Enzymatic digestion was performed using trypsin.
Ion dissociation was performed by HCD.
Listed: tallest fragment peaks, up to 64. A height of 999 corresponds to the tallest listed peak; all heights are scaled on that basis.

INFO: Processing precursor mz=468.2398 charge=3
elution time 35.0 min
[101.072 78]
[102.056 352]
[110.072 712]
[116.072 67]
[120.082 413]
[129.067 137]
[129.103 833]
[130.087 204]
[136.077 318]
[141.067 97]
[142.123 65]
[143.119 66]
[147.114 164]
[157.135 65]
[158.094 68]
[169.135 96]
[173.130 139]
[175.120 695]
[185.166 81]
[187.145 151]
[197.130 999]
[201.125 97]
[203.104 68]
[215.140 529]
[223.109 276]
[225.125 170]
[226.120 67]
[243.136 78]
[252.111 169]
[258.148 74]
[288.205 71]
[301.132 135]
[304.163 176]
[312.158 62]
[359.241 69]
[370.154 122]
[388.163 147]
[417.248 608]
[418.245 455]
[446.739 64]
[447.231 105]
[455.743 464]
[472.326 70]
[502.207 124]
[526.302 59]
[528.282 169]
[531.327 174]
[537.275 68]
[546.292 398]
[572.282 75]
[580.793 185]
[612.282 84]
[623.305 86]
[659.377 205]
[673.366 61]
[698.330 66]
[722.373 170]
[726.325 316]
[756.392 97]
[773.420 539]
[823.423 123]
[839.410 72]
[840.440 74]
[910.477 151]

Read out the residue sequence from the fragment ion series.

The precursor is at m/z 468.2398, its charge is 3+, and its neutral mass is 1401.698 Da.

The y ladder begins at 19.018 (water plus a proton) and is read from the C-terminus:
y1 175.120: +156.102 = R
y2 304.163: +129.043 = E
y3 417.248: +113.085 = L/I
y4 546.292: +129.044 = E
y5 659.377: +113.085 = L/I
y6 773.420: +114.043 = N
y7 910.477: +137.057 = H
Remaining mass between the last y ion and MH+: 492.23 = an open gap

That gives [492.23]HNLELER; these steps do not settle the rest. Mass does not tell L from I, so L stands for either.

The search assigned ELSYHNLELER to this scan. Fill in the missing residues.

ELSY accounts for the 492.23 gap (calc. 492.222).
The peptide's calculated mass is 1401.689 Da.

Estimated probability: 99%
Peak assignments: [(102.056, "a1"), (110.072, "H immonium"), (136.077, "Y immonium"), (158.094, "y1-NH3"), (173.130, "internal-LS-CO"), (175.120, "y1"), (201.125, "internal-LS"), (215.140, "a2"), (225.125, "b2-H2O"), (243.136, "b2"), (252.111, "internal-HN"), (301.132, "internal-YH"), (304.163, "y2"), (312.158, "b3-H2O"), (370.154, "internal-SYH-H2O"), (388.163, "internal-SYH"), (417.248, "y3"), (446.739, "y7-H2O++"), (447.231, "y7-NH3++"), (455.743, "y7++"), (502.207, "internal-SYHN"), (528.282, "y4-H2O"), (537.275, "y8++"), (546.292, "y4"), (572.282, "y9-NH3++"), (580.793, "y9++"), (612.282, "b5-H2O"), (659.377, "y5"), (726.325, "b6-H2O"), (756.392, "y6-NH3"), (773.420, "y6"), (839.410, "b7-H2O"), (910.477, "y7")]